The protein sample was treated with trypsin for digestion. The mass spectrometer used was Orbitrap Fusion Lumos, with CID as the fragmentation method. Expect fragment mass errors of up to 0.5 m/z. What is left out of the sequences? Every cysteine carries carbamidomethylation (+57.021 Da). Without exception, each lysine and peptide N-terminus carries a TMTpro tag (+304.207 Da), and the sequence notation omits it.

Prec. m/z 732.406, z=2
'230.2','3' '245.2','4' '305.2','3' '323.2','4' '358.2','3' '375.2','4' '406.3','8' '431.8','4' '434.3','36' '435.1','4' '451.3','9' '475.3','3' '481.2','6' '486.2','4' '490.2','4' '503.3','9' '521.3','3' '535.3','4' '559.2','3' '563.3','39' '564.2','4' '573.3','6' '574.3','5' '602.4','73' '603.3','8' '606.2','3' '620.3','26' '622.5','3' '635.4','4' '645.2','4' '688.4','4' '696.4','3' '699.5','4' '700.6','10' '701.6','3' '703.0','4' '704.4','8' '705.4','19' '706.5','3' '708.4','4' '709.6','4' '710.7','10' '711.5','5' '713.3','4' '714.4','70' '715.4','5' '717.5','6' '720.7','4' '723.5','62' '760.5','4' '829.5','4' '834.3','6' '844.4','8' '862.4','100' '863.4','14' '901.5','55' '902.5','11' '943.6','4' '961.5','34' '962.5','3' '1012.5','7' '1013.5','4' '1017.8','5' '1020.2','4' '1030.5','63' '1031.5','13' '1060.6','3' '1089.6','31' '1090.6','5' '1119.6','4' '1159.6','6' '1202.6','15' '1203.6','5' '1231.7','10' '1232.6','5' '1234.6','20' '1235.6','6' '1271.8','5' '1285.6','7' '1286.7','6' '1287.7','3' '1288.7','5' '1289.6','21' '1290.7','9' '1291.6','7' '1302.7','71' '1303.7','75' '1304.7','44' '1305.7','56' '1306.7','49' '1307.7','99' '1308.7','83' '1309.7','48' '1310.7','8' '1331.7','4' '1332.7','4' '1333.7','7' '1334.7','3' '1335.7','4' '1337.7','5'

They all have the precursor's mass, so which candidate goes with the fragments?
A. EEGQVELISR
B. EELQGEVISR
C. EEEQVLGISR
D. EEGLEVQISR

Answer: D, EEGLEVQISR. Matching b and y ions: 11 for A, 10 for B, 11 for C and 15 for D.

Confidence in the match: 99%
Labelled peaks:
y3-NH3: 358.2
y3: 375.2
a1: 406.3
b1: 434.3
b1 iso1: 435.1
y8++: 451.3
y4: 503.3
a2: 535.3
b2: 563.3
b2 iso1: 564.2
y5: 602.4
y5 iso1: 603.3
b3: 620.3
a4: 705.4
y6-H2O: 713.3
y6-NH3: 714.4
parent-H2O++: 723.5
y7: 844.4
b5: 862.4
b5 iso1: 863.4
y8: 901.5
y8 iso1: 902.5
b6: 961.5
b6 iso1: 962.5
y9-H2O: 1012.5
y9: 1030.5
y9 iso1: 1031.5
b7: 1089.6
b7 iso1: 1090.6
b8: 1202.6
b8 iso1: 1203.6
b9: 1289.6
b9 iso1: 1290.7